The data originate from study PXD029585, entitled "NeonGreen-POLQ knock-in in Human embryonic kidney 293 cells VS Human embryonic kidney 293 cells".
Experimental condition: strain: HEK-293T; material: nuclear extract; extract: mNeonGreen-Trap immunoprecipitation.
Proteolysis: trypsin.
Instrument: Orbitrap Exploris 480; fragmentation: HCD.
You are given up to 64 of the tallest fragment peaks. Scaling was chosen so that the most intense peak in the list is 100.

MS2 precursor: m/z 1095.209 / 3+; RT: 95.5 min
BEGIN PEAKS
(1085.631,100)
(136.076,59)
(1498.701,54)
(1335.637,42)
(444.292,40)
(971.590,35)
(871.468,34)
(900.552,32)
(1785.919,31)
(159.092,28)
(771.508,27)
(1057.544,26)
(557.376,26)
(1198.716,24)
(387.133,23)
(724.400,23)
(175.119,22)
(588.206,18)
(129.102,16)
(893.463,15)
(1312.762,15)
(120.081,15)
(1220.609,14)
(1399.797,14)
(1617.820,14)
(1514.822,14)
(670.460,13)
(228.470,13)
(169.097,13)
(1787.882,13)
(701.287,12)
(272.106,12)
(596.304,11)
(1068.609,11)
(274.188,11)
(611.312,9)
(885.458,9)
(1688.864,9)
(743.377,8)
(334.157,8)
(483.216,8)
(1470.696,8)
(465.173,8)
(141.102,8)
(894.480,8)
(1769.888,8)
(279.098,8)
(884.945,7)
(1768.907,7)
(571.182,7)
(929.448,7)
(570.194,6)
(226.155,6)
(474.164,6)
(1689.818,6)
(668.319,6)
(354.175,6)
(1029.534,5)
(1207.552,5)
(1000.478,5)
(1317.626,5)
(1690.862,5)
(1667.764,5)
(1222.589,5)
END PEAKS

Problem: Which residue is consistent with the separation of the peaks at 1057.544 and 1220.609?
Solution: A difference of 163.065 is observed; it matches tyrosine (Y), residue mass 163.063.

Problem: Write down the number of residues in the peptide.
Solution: It has 29 residues.

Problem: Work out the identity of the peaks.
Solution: 175.119 is y1 +R, 274.188 is y2 +V, 444.292 is y4 +GL, 557.376 is y5 +I, 670.460 is y6 +I, 771.508 is y7 +T, 900.552 is y8 +E, 971.590 is y9 +A, 1085.631 is y10 +N, 1198.716 is y11 +I, 1312.762 is y12 +N, 1399.797 is y13 +S, 1514.822 is y14 +D, 1617.820 is y15 +C, 1688.864 is y16 +A, 1785.919 is y17 +P, 893.463 is y17^2, 226.155 is b2 +KP, 611.312 is b6, 724.400 is b7 +I, 871.468 is b8 +F, 1057.544 is b9 +W, 1220.609 is b10 +Y, 1335.637 is b11 +D, 668.319 is b11^2, 1498.701 is b12 +Y, 1068.609 is y10-NH3, 884.945 is y17-NH3^2, 169.097 is b4-NH3^2, 1317.626 is b11-H2O, 1470.696 is a12, 272.106 is internal-PAC, 279.098 is internal-YD, 334.157 is internal-FW, 354.175 is internal-PGAQ, 387.133 is internal-PACD, 474.164 is internal-PACDS, 483.216 is internal-PGAQE, 588.206 is internal-PACDSN, 596.304 is internal-PGAQEI, 120.081 is imm(F), 136.076 is imm(Y), 159.092 is imm(W)

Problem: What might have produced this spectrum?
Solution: KPGAQEIFWYDYPACDSNINAETIIGLVR
Assignment confidence: secure, 99%

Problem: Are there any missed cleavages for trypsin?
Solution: Missed cleavages: none.

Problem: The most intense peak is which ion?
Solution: The ion observed at m/z 1085.631 is y10. It represents the last 10 residues (NAETIIGLVR), charge 1+.

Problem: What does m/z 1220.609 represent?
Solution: For m/z 1220.609, the assignment is b10: the first 10 residues (KPGAQEIFWY), charge 1+.